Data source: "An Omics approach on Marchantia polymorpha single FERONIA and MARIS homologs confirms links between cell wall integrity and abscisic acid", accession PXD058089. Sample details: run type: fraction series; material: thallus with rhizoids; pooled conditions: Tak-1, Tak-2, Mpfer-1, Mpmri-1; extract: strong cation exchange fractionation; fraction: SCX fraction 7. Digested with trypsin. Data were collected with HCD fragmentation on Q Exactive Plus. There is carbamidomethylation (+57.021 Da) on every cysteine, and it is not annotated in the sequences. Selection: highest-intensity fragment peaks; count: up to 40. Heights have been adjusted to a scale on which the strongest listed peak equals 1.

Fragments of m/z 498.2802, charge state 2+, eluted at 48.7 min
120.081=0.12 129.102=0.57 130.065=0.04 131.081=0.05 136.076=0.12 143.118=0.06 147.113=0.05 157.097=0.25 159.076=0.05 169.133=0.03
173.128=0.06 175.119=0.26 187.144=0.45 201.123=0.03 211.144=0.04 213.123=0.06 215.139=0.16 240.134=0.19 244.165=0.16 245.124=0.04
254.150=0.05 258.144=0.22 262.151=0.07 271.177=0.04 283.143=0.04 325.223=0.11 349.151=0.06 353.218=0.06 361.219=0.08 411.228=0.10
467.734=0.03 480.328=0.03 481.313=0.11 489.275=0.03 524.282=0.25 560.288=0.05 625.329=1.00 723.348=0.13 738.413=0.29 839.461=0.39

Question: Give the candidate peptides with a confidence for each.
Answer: GVTITYVSR
ID confidence: almost certain

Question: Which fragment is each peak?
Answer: 129.10 = a_2, 136.08 = immonium Y, 157.10 = b_2, 173.13 = int(VT-CO), 175.12 = y_1, 187.14 = int(TI-CO), 201.12 = int(VT), 215.14 = int(TI), 240.13 = b_3-H2O, 245.12 = y_2-NH3, 258.14 = b_3, 262.15 = y_2, 353.22 = b_4-H2O, 361.22 = y_3, 411.23 = y_7-H2O++, 489.28 = parent-H2O++, 524.28 = y_4, 625.33 = y_5, 738.41 = y_6, 839.46 = y_7